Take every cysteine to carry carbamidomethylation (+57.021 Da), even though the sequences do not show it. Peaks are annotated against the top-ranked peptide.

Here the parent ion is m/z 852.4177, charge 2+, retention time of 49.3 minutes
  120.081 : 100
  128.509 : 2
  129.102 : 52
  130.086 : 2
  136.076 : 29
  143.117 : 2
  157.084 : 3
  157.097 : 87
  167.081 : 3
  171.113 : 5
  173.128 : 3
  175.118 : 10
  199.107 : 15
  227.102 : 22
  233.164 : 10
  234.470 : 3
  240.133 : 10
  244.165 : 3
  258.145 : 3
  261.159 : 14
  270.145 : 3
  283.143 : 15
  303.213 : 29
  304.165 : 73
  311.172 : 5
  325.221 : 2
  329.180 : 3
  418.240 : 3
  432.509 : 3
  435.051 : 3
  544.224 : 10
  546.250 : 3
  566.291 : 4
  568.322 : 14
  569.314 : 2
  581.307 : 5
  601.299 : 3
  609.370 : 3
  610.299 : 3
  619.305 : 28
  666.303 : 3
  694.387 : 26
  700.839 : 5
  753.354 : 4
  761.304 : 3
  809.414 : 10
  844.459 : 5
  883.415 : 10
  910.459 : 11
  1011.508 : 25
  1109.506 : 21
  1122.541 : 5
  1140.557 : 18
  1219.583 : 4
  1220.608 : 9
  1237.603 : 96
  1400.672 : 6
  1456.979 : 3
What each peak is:
303.213  y2
418.240  y3
581.307  y4
694.387  y5
809.414  y6
910.459  y7
1011.508  y8
1140.557  y9
1237.603  y10
619.305  y10++
1400.672  y11
700.839  y11++
157.097  b1
304.165  b2
130.086  y1-NH3
1122.541  y9-H2O
1219.583  y10-H2O
610.299  y10-H2O++
129.102  a1
199.107  int(PE-CO)
227.102  int(PE)
544.224  int(PETTD)
120.081  immonium F
136.076  immonium Y
Interpretation: [Carbamyl]-IFYPETTDIYDRK
Reliability: very high
Alternative assignments: none close
Modified residues: carbamylation on the N-terminus | Formula: C78H114N18O25 | Calculated mass: 1702.8203 Da | Precursor error: +0.3 ppm | Cleavages seen: 11 of 12 | Protein match: Ras GTPase-activating-like protein IQGAP1 (IQGAP1, P46940) | Residues: 131-143 | Protein's organism: Homo sapiens | Measured neutral mass: 1702.821 Da

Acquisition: organism=Homo sapiens. Conditions of this sample: material: lung tissue; clinical group: lung squamous cell carcinoma tumor; method: label-free LC-MS/MS, Q Exactive, basic reversed-phase fractionation; fraction: bRPLC fraction 03. Protease used: trypsin. Fragmented by HCD.